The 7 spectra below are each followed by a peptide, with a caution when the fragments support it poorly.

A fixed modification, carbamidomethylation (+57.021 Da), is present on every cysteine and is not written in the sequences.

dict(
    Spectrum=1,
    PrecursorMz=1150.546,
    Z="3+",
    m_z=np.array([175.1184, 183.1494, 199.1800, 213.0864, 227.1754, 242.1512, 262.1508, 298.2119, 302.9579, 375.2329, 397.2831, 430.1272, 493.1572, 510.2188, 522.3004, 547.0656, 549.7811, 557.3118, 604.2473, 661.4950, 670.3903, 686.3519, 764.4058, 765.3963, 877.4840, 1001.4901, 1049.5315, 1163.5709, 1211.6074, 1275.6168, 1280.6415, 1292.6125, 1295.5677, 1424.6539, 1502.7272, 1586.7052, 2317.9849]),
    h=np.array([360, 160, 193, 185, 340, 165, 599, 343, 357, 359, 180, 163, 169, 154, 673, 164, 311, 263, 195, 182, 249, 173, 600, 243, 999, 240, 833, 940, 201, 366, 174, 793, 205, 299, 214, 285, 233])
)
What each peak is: y(1) = 175.1184, a(2) = 199.1800, DP internal = 213.0864, b(2) = 227.1754, y(2) = 262.1508, b(3) = 298.2119, y(3) = 375.2329, b(4) = 397.2831, y(4) = 522.3004, b(5) = 557.3118, b(6) = 670.3903, y(6) = 764.4058, y(7) = 877.4840, b(9) = 1001.4901, y(9) = 1049.5315, y(10) = 1163.5709, y(11) = 1292.6125, y(13) = 1586.7052
Proposed sequence: LLAVCITDDPLCM[Oxidation]ITEYMENGDLNQFLSR as its M+2 isotope
Chance of being right: 80%
Alternative assignments: LLAVCITDDPLCMITEYM[Oxidation]ENGDLNQFLSR as its M+2 isotope, probability 15%
From protein: Discoidin domain-containing receptor 2 (Ddr2, G3HQK4)
Location: 640-668
Measured neutral mass: 3448.616 Da (M+2 peak)

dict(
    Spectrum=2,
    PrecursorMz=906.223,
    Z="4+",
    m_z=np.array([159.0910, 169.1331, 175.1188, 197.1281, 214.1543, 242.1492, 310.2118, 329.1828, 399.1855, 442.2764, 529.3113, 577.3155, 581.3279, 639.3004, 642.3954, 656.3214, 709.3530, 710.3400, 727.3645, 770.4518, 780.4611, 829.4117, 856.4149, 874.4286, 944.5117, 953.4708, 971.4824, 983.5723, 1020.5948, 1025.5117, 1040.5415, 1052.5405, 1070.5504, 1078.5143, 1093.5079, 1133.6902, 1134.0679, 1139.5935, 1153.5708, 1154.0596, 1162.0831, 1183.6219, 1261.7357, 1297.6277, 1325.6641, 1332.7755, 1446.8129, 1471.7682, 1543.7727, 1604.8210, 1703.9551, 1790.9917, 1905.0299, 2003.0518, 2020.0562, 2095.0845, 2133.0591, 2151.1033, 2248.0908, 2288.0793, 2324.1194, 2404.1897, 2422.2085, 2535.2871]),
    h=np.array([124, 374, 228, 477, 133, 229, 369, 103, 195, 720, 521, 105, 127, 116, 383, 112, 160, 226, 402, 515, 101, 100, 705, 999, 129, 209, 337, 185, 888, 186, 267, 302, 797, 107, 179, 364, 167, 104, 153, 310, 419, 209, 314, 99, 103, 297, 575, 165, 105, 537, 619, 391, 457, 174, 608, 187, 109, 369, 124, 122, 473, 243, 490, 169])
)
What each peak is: PV-CO internal = 169.1331, y(1) = 175.1188, PV internal = 197.1281, a(2) = 214.1543, b(2) = 242.1492, PVL internal = 310.2118, b(3) = 329.1828, PTEA internal = 399.1855, y(4) = 442.2764, y(5) = 529.3113, PVLVGD internal = 581.3279, b(6)-NH3 = 639.3004, y(6) = 642.3954, b(6) = 656.3214, b(7)-H2O = 709.3530, b(7)-NH3 = 710.3400, b(7) = 727.3645, y(7) = 770.4518, y(14)++ = 780.4611, b(8)-H2O = 856.4149, b(8) = 874.4286, y(18)-NH3++ = 944.5117, b(9)-H2O = 953.4708, b(9) = 971.4824, y(9) = 1020.5948, b(10)-H2O = 1052.5405, b(10) = 1070.5504, y(10) = 1133.6902, b(11) = 1183.6219, y(11) = 1261.7357, y(12) = 1332.7755, y(13) = 1446.8129, y(16) = 1703.9551, y(17) = 1790.9917, y(18) = 1905.0299, y(19)-NH3 = 2003.0518, y(19) = 2020.0562
Proposed sequence: QLSPTEAFPVLVGDM[Oxidation]DNSGSLNAQIIHQLSPGLR as its M+1 isotope
Chance of being right: 95%
Alternative assignments: n/a
Calculated monoisotopic mass: 3619.8304 Da
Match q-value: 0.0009
Measured neutral mass: 3620.863 Da (M+1 peak)

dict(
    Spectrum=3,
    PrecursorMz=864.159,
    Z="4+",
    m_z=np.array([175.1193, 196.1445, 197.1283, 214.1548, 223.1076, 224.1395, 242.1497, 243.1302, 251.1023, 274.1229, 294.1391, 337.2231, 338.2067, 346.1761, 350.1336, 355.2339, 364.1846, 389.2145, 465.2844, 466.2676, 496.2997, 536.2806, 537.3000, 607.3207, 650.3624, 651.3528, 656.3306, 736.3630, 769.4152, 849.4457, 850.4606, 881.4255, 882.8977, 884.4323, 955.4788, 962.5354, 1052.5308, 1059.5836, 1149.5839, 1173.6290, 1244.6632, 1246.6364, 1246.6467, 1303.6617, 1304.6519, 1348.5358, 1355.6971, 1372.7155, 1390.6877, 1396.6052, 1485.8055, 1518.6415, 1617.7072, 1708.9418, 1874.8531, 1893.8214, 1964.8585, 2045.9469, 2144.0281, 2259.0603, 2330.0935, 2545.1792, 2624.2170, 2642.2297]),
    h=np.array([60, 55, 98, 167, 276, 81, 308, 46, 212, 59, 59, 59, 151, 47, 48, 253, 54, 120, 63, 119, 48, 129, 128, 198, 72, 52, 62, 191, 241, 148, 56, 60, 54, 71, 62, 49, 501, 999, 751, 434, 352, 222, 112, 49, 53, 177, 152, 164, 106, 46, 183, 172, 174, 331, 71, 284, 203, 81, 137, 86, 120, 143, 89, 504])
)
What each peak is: y(1) = 175.1193, VP internal = 197.1283, a(2) = 223.1076, b(2) = 251.1023, LC internal = 274.1229, b(3)-H2O = 346.1761, EGY internal = 350.1336, b(3) = 364.1846, y(4) = 496.2997, y(5) = 656.3306, y(14)-H2O++ = 736.3630, y(6) = 769.4152, y(25)+++ = 881.4255, y(7) = 884.4323, y(8) = 955.4788, y(9) = 1052.5308, y(10) = 1149.5839, y(11) = 1246.6364, y(12) = 1303.6617, y(13) = 1390.6877, y(17) = 1874.8531, b(17) = 1893.8214, b(18) = 1964.8585, b(19)-H2O = 2045.9469, y(20) = 2144.0281, y(21) = 2259.0603, y(22) = 2330.0935, y(24) = 2545.1792, y(25)-H2O = 2624.2170, y(25) = 2642.2297
Proposed sequence: SYIEGYVPSQADVAVFEAVSGPPPADLCHALR with a potassium ion in place of a proton (+37.956 Da); the site is not settled
Chance of being right: 90%
Alternative assignments: n/a
From protein: Elongation factor 1-beta (Eef1b2, A0A3L7IBK4)
Location: 23-54
Measured neutral mass: 3452.607 Da

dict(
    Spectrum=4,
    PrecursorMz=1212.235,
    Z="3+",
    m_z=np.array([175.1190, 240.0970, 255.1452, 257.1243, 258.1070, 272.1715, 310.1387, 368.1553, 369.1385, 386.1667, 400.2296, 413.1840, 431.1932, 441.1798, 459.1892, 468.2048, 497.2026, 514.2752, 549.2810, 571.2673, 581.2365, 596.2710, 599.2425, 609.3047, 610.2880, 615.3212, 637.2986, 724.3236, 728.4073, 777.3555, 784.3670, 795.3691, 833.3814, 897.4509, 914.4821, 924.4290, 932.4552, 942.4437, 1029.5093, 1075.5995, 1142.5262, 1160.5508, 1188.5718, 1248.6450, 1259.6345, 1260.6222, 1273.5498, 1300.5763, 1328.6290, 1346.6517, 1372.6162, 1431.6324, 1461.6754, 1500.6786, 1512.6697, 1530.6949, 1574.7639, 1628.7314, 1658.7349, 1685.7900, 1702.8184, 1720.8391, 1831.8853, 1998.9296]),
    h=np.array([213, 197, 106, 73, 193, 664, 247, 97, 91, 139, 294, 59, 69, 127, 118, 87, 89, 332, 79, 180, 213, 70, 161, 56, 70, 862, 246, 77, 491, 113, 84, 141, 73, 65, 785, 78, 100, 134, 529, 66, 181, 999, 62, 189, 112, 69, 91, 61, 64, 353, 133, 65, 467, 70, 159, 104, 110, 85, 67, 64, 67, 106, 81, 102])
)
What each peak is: y(1) = 175.1190, EQ-H2O internal = 240.0970, y(2)-NH3 = 255.1452, QQ internal = 257.1243, EQ internal = 258.1070, y(2) = 272.1715, PPD internal = 310.1387, QQE-H2O internal = 368.1553, QQE internal = 386.1667, y(3) = 400.2296, PPDM internal = 441.1798, b(5) = 468.2048, y(4) = 514.2752, b(6)-H2O = 581.2365, b(6) = 599.2425, y(5) = 615.3212, PPDMPV internal = 637.2986, y(6) = 728.4073, b(8)-H2O = 777.3555, b(8) = 795.3691, y(7)-NH3 = 897.4509, y(7) = 914.4821, b(9)-H2O = 924.4290, b(9) = 942.4437, y(8) = 1029.5093, y(9) = 1160.5508, b(12) = 1300.5763, y(11)-H2O = 1328.6290, y(11) = 1346.6517, y(12) = 1461.6754, y(13) = 1574.7639, y(14)-NH3 = 1685.7900, y(14) = 1702.8184
Proposed sequence: GTPPDMPVFTEQM[Oxidation]VQQEQLDSVMDWLTNQPR as its M+1 isotope
Chance of being right: 90%
Alternative assignments: n/a
Calculated monoisotopic mass: 3632.6586 Da
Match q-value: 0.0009
From protein: Nicalin (Ncln, A0A8C2M3W3)
Location: 433-463
Measured neutral mass: 3633.683 Da (M+1 peak)

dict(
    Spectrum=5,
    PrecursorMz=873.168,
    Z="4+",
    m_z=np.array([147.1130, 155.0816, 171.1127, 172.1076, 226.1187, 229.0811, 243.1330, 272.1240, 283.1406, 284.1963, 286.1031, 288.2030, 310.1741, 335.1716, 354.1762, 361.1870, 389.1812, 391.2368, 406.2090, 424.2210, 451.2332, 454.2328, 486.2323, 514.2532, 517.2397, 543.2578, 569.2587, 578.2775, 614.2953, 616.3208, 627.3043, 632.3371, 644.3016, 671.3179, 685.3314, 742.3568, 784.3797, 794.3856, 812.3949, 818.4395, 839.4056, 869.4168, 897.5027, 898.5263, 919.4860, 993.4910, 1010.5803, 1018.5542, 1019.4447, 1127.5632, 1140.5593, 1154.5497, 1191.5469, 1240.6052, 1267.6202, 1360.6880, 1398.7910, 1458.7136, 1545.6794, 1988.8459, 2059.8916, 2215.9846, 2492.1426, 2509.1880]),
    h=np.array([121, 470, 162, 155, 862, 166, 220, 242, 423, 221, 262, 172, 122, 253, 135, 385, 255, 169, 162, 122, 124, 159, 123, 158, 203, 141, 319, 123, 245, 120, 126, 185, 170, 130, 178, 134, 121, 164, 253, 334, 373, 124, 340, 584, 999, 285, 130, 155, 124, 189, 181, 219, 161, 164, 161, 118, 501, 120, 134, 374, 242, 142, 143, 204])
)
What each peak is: y(1) = 147.1130, b(2) = 171.1127, b(3) = 284.1963, y(6) = 632.3371, y(8) = 818.4395, y(9) = 919.4860, y(10) = 1018.5542, b(20) = 2215.9846, y(24)-NH3 = 2492.1426, y(24) = 2509.1880
Proposed sequence: GLLEPQIDDPGSNLEEVIEEANAVTSVNNLGSK plus a calcium ion in place of two protons (+37.947 Da), site not determined
Chance of being right: 40%
Alternative assignments: n/a
Measured neutral mass: 3488.643 Da

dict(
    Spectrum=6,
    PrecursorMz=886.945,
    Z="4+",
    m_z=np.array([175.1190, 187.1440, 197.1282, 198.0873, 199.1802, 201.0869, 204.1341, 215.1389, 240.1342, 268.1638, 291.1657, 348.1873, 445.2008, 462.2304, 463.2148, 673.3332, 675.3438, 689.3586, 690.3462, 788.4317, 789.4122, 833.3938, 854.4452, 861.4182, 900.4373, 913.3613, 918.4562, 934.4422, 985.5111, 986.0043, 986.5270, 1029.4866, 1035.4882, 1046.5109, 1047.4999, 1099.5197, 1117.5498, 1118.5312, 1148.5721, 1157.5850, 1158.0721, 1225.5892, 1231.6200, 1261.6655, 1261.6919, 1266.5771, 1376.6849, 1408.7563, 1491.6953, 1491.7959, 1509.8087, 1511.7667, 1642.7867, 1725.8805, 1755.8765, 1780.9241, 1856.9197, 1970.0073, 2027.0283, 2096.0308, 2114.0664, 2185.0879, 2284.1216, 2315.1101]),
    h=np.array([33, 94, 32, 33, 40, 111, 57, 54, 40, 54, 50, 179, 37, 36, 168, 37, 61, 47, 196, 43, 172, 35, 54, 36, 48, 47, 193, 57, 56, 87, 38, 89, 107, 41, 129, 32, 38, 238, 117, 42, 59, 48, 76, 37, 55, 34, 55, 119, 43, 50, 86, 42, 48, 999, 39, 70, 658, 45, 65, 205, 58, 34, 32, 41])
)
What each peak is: a(2) = 187.1440, b(2)-H2O = 197.1282, AE internal = 201.0869, y(2) = 204.1341, b(2) = 215.1389, PVA internal = 268.1638, y(3) = 291.1657, y(4) = 348.1873, y(5)-H2O = 445.2008, y(5) = 463.2148, y(7) = 690.3462, y(8) = 789.4122, b(16)-H2O++ = 854.4452, y(9)-H2O = 900.4373, y(9) = 918.4562, b(18)++ = 985.5111, b(18)++ isotope = 986.0043, y(10)-H2O = 1029.4866, y(10) = 1047.4999, y(11) = 1118.5312, y(33)+++ = 1148.5721, b(22)++ = 1157.5850, y(12) = 1231.6200, b(12) = 1261.6919, b(13) = 1408.7563, b(14)-H2O = 1491.7959, b(14) = 1509.8087, b(16) = 1725.8805, b(17) = 1856.9197, b(18) = 1970.0073, b(19) = 2027.0283, b(20)-H2O = 2096.0308, b(20) = 2114.0664, b(21) = 2185.0879
Proposed sequence: TIGTKPVAHIDQFTTDMLGSAELAEEVNLN[Deamidated]GSGK
Chance of being right: 95%
Alternative assignments: TIGTKPVAHIDQFTTDMLGSAELAEEVN[Deamidated]LNGSGK, probability 5%
Calculated monoisotopic mass: 3543.7403 Da
Measured neutral mass: 3543.751 Da

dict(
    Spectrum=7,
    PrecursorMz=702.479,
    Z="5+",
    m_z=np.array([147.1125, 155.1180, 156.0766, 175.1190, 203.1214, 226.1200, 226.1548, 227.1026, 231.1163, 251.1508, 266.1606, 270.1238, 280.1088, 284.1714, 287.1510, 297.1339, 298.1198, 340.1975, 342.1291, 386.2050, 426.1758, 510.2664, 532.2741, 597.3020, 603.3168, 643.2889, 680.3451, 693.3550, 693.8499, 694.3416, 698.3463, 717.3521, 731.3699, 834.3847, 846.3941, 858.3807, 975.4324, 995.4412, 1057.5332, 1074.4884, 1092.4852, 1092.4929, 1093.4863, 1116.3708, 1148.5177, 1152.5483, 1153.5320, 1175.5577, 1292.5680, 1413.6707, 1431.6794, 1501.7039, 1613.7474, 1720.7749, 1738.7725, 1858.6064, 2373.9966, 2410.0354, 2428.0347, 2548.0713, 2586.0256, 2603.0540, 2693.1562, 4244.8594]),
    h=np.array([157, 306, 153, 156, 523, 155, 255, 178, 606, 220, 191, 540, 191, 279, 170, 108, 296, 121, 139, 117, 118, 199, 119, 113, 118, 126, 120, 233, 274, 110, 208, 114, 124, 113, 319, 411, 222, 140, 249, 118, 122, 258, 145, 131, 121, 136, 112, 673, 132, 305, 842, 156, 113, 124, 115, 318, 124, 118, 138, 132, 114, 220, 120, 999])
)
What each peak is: y(1) = 147.1125, y(2)-H2O = 266.1606, y(2) = 284.1714, a(2) = 287.1510, b(2)-H2O = 297.1339, b(2)-NH3 = 298.1198, PKN internal = 340.1975, b(3)-H2O = 426.1758, y(4) = 510.2664, y(5) = 597.3020, y(6) = 698.3463, y(7) = 858.3807, y(8) = 995.4412, y(9)-H2O = 1074.4884, y(9) = 1092.4929, b(9)-H2O = 1116.3708, y(12)-H2O = 1413.6707, y(12) = 1431.6794, y(14)-H2O = 1613.7474, b(15)-H2O = 1858.6064, y(20) = 2373.9966, y(22)-NH3 = 2586.0256, y(22) = 2603.0540
Proposed sequence: QWECDGENDCHDQSDEAPKNPHCTSPEHK as its M+1 isotope
Chance of being right: 80%
Alternative assignments: QWECDGEN[Deamidated]DCHDQSDEAPKNPHCTSPEHK, probability 5%
Measured neutral mass: 3507.359 Da (M+1 peak)

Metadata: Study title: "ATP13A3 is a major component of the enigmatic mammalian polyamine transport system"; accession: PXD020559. The analysed material came from Cricetulus griseus. The study asks why mutant Chinese hamster ovary cells (CHO-MG) take up less polyamine and resist the polyamine synthesis inhibitor MGBG. Label-free membrane proteomics compared four biological replicates each of wild-type CHO and CHO-MG cells, alongside genome sequencing and knockdown or complementation of ATP13A3. Protein digestion was performed with trypsin. Acquired on Q Exactive HF. The software merged each recognised isotope cluster into one peak at charge 1.